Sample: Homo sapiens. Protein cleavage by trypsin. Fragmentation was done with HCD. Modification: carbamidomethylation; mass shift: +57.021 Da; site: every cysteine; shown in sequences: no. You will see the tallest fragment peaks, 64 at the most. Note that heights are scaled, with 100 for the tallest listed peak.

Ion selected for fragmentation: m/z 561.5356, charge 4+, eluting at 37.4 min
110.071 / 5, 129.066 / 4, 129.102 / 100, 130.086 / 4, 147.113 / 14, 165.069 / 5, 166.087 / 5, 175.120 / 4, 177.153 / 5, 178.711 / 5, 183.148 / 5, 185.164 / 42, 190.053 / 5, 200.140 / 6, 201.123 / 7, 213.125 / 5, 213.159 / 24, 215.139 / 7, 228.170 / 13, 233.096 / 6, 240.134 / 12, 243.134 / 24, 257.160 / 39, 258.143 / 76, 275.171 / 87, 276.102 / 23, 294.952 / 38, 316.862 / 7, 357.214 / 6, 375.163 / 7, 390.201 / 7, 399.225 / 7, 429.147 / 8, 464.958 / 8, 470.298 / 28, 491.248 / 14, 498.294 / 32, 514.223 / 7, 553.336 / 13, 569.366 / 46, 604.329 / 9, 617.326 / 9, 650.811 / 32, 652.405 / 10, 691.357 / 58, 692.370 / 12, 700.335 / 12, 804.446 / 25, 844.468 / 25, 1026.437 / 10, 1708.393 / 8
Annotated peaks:
y1 +K	147.113
y2 +Q	275.171
y3 +D	390.201
y4 +T	491.248
y5 +L	604.329
y6 +S	691.357
y7 +L	804.446
y11++	650.811
y12++ +V	700.335
b2 +VK	228.170
b3 +E	357.214
b4 +L	470.298
b5 +V	569.366
b7 +M[Oxidation]Q	844.468
y1-H2O	129.102
y1-NH3	130.086
y2-H2O	257.160
y2-NH3	258.143
b6-CH4SO	652.405
int LV-CO	185.164
int LS	201.123
int LV	213.159
int LT	215.139
int EL	243.134
int M[Oxidation]Q	276.102
imm(H)	110.071
Top candidate: VKELVM[Oxidation]QVDDEHLSLTDQK
ID confidence: very high
Mods: oxidation on M6
Calculated monoisotopic mass: 2242.1151 Da
Precursor mass error: -0.8 ppm
Share of listed intensity explained: 76%
Source protein: Cingulin-like protein 1 (CGNL1, Q0VF96)
Location: 1183-1201
Taxon: Homo sapiens
Measured neutral mass: 2242.113 Da
Residues whose order the peaks leave open: V1-K2, M6-Q7, D9-H12